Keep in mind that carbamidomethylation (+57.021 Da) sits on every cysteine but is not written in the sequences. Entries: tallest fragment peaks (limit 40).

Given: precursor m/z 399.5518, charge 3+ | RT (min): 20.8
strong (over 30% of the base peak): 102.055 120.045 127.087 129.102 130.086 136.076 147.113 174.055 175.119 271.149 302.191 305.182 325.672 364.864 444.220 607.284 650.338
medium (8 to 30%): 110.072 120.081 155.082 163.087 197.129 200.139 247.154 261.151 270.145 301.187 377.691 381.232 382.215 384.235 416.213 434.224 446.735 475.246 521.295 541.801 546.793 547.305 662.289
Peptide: NLRHELEGTK
Probability: 0.99
PTMs: none
Molecular formula: C50H85N17O17
Theoretical neutral mass: 1195.6309 Da
Cleavages seen: 8 of 9
Order not fixed by the main ion series: L2-R3
Interpreted peaks: 129.102 (y1-H2O), 130.086 (y1-NH3), 147.113 (y1), 102.055 (immonium E), 305.182 (y3), 325.672 (b5++), 650.338 (b5), 521.295 (b4), 547.305 (y5), 434.224 (y4), 200.139 (a2), 384.235 (b3), 382.215 (b6++), 110.072 (immonium H), 541.801 (y9++), 416.213 (y4-H2O), 475.246 (b8++), 261.151 (b4++), 446.735 (b7++)

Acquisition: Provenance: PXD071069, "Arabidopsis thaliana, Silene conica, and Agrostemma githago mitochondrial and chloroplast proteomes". Conditions of this sample: organism: Arabidopsis thaliana; strain: Col-0; material: purified chloroplasts from rosette leaves; time: about 9 weeks after sowing; medium: potting mix, short day (10 h light); extract: PreOmics iST lysis, S-trap tryptic digest. Peptides were generated by digestion with trypsin. Acquisition: HCD on Q Exactive HF.